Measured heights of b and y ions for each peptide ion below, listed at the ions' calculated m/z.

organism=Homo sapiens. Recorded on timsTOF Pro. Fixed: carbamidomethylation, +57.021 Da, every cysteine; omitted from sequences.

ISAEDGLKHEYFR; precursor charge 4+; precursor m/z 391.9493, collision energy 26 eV
• 376.180 → 37 [y5++]
• 440.227 → 28 [y6++]
• 485.251 → 25 [y3]
• 496.769 → 54 [y7++]
• 582.793 → 72 [y9++]
• 614.293 → 35 [y4]
• 751.352 → 100 [y5]
• 879.447 → 23 [y6]

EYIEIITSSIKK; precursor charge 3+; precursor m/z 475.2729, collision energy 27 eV
• 275.208 → 54 [y2]
• 293.113 → 40 [b2]
• 388.292 → 43 [y3]
• 388.747 → 33 [y7++]
• 445.289 → 51 [y8++]
• 475.324 → 48 [y4]
• 509.811 → 64 [y9++]
• 535.240 → 55 [b4]
• 562.356 → 37 [y5]
• 566.353 → 88 [y10++]
• 648.324 → 38 [b5]
• 663.404 → 100 [y6]
• 776.488 → 17 [y7]
• 889.572 → 14 [y8]
• 1018.614 → 25 [y9]

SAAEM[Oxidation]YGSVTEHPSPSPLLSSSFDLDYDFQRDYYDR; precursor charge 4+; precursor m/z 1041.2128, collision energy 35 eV
• 359.156 → 35 [b4]
• 506.192 → 100 [b5]
• 616.273 → 34 [y4]
• 688.793 → 74 [b13++]
• 726.276 → 36 [b7]
• 778.326 → 45 [y11++]
• 892.382 → 53 [y13++]
• 929.420 → 45 [b18++]
• 985.962 → 87 [b19++]
• 1029.478 → 62 [b20++]
• 1072.994 → 29 [b21++]
• 1442.159 → 29 [y24++]

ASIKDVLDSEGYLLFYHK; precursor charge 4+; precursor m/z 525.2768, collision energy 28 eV
• 284.172 → 57 [y2]
• 447.235 → 73 [y3]
• 515.282 → 72 [b5]
• 594.303 → 41 [y4]
• 614.351 → 94 [b6]
• 707.388 → 100 [y5]
• 727.435 → 43 [b7]
• 820.472 → 40 [y6]
• 842.462 → 53 [b8]
• 983.535 → 62 [y7]
• 1115.558 → 51 [b11]
• 1169.599 → 33 [y9]

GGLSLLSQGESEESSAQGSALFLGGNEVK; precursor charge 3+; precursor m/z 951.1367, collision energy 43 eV
• 375.224 → 54 [y3]
• 428.250 → 79 [b5]
• 489.267 → 20 [y4]
• 541.334 → 66 [b6]
• 546.288 → 44 [y5]
• 603.310 → 100 [y6]
• 716.394 → 74 [y7]
• 756.425 → 59 [b8]
• 863.462 → 36 [y8]
• 942.489 → 26 [b10]
• 976.546 → 33 [y9]
• 1029.521 → 53 [b11]
• 1047.583 → 7 [y10]
• 1134.615 → 56 [y11]
• 1156.038 → 44 [y23++]
• 1191.637 → 69 [y12]
• 1319.695 → 28 [y13]

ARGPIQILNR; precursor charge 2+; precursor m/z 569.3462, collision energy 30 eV
• 228.146 → 68 [b2]
• 289.162 → 52 [y2]
• 402.246 → 21 [y3]
• 515.330 → 34 [y4]
• 623.362 → 100 [b6]
• 643.389 → 17 [y5]
• 736.446 → 38 [b7]
• 756.473 → 45 [y6]
• 849.531 → 39 [b8]
• 853.525 → 49 [y7]
• 910.547 → 43 [y8]
• 963.573 → 64 [b9]

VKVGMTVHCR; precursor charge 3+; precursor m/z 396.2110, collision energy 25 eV
• 236.608 → 80 [y3++]
• 327.239 → 92 [b3]
• 335.150 → 34 [y2]
• 336.666 → 71 [y5++]
• 430.697 → 65 [y7++]
• 472.209 → 100 [y3]
• 480.231 → 65 [y8++]
• 544.279 → 57 [y9++]
• 571.277 → 39 [y4]
• 672.325 → 7 [y5]
• 803.365 → 36 [y6]
• 860.387 → 44 [y7]
• 959.455 → 65 [y8]

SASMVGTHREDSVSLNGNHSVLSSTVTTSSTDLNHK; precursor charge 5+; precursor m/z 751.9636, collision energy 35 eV
• 246.108 → 58 [b3]
• 284.172 → 100 [y2]
• 377.149 → 35 [b4]
• 451.222 → 91 [y8++]
• 501.746 → 52 [y9++]
• 511.299 → 41 [y4]
• 626.326 → 15 [y5]
• 727.373 → 43 [y6]
• 739.360 → 24 [y14++]
• 814.405 → 50 [y7]
• 901.437 → 60 [y8]
• 990.453 → 40 [b19++]
• 1002.485 → 15 [y9]
• 1103.533 → 12 [y10]
• 1227.077 → 36 [b24++]

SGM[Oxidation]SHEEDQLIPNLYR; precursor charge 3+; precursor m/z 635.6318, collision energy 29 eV
• 331.685 → 18 [y5++]
• 388.227 → 48 [y6++]
• 445.153 → 23 [b8++]
• 451.266 → 38 [y3]
• 509.183 → 46 [b9++]
• 565.309 → 38 [y4]
• 566.311 → 51 [y9++]
• 645.230 → 41 [b6]
• 662.362 → 100 [y5]
• 774.272 → 32 [b7]
• 775.446 → 25 [y6]
• 888.530 → 19 [y7]
• 889.299 → 40 [b8]
• 1016.589 → 5 [y8]
• 1017.358 → 30 [b9]
• 1130.442 → 56 [b10]

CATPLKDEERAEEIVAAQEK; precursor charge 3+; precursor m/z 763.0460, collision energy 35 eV
• 232.075 → 51 [b2]
• 276.155 → 77 [y2]
• 333.123 → 70 [b3]
• 379.724 → 100 [y7++]
• 404.214 → 52 [y3]
• 458.216 → 6 [b8++]
• 475.251 → 42 [y4]
• 543.260 → 36 [b5]
• 546.288 → 65 [y5]
• 600.788 → 77 [b10++]
• 645.357 → 51 [y6]
• 686.857 → 82 [y12++]
• 758.441 → 65 [y7]
• 765.349 → 41 [b13++]
• 786.381 → 61 [b7]
• 808.892 → 51 [y14++]
• 821.891 → 61 [b14++]
• 872.939 → 50 [y15++]
• 887.483 → 43 [y8]
• 906.943 → 61 [b16++]
• 915.424 → 61 [b8]
• 942.462 → 37 [b17++]
• 978.008 → 83 [y17++]
• 1006.491 → 55 [b18++]
• 1028.531 → 54 [y18++]
• 1044.467 → 38 [b9]
• 1071.013 → 36 [b19++]
• 1200.568 → 52 [b10]

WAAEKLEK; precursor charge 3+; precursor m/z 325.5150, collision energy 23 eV
• 276.155 → 100 [y2]
• 350.195 → 79 [b6++]
• 517.334 → 45 [y4]
• 646.377 → 60 [y5]
• 699.382 → 30 [b6]
• 717.414 → 43 [y6]